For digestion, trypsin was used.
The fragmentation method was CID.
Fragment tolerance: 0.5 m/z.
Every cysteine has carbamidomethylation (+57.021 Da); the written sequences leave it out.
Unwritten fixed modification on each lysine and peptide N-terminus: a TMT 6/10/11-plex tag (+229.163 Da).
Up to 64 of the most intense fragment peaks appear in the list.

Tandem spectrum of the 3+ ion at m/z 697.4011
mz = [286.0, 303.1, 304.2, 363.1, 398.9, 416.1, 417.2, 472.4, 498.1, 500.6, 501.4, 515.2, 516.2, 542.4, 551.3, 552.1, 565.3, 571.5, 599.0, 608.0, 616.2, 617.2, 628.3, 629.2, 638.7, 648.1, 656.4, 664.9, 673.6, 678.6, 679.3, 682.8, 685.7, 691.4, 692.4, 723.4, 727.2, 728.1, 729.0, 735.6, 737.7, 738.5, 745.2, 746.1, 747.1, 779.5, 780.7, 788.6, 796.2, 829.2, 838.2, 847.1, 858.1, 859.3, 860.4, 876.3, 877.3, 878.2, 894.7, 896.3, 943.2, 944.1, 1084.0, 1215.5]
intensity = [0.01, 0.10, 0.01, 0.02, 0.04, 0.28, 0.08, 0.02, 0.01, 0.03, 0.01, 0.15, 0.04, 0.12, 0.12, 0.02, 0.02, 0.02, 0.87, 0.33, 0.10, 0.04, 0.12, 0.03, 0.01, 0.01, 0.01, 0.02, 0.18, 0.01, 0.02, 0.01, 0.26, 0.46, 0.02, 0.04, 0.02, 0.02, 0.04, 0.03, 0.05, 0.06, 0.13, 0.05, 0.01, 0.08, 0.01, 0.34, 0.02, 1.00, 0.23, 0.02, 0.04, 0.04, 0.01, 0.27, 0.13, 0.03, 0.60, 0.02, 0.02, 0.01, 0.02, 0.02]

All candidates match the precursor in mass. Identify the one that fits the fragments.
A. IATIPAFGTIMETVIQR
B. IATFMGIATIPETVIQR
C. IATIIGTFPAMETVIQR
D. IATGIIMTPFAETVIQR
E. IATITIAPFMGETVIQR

Select A (IATIPAFGTIMETVIQR). Tally of matched b and y ions: 11 for A, 6 for B, 8 for C, 7 for D and 8 for E.

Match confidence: near certain
What each peak is: {"303.1": "y2+", "416.1": "y3+", "616.2": "y5+", "745.2": "y6+", "876.3": "y7+", "628.3": "b4+", "796.2": "b6+", "500.6": "b8++", "551.3": "b9++", "608.0": "b10++", "673.6": "b11++", "737.7": "b12++", "838.2": "b14++", "894.7": "b15++", "859.3": "y7-NH3+", "542.4": "b9-H2O++", "599.0": "b10-H2O++", "829.2": "b14-H2O++", "515.2": "y4+ or b3+", "788.6": "y14++ or b13++", "691.4": "prec-H2O+++", "417.2": "y3+ isotope", "617.2": "y5+ isotope", "629.2": "b4+ isotope", "746.1": "y6+ isotope", "860.4": "y7-NH3+ isotope", "877.3": "y7+ isotope"}